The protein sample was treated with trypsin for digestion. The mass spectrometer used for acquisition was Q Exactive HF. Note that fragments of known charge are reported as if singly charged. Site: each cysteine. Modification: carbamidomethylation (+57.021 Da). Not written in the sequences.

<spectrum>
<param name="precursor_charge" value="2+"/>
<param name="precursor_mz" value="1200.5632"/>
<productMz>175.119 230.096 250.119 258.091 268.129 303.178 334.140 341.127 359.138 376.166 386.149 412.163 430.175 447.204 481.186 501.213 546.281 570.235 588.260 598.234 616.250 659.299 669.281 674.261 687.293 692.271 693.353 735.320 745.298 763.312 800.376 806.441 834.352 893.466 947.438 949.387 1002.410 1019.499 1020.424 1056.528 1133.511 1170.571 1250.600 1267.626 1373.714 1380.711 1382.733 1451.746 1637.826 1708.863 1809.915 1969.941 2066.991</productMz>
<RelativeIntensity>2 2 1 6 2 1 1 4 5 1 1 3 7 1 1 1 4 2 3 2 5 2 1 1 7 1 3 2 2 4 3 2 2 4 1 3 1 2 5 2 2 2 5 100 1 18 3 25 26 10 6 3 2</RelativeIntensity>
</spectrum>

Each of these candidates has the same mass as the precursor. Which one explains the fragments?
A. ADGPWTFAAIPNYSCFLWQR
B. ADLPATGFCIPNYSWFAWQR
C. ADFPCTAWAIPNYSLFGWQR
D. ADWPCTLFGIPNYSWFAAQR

Pick C, ADFPCTAWAIPNYSLFGWQR. Counting the matched b and y ions gives 2 for A, 2 for B, 21 for C and 2 for D.

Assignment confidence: 99%
Fragment ions: 1267.63: y10+ | 1637.83: y13+ | 1451.75: y12+ | 1380.71: y11+ | 1708.86: y14+ | 687.29: internal PCTAWA | 430.18: internal PCTA | 1809.92: y15+ | 258.09: internal PC | 1020.42: b9+ | 359.14: internal PCT | 1250.60: y10-NH3+ | 341.13: internal PCT-H2O | 763.31: b7+ | 546.28: y4+ | 893.47: y7+ | 693.35: y5+ | 949.39: b8+ | 1969.94: y16+ | 175.12: y1+ | 1133.51: b10+ | 1056.53: y8+ | 230.10: internal PC-CO | 2066.99: y17+ | 1170.57: y9+ | 735.32: a7+ | 745.30: b7-H2O+ | 674.26: b6-H2O+ | 303.18: y2+ | 334.14: b3+ | 1002.41: b9-H2O+ | 692.27: b6+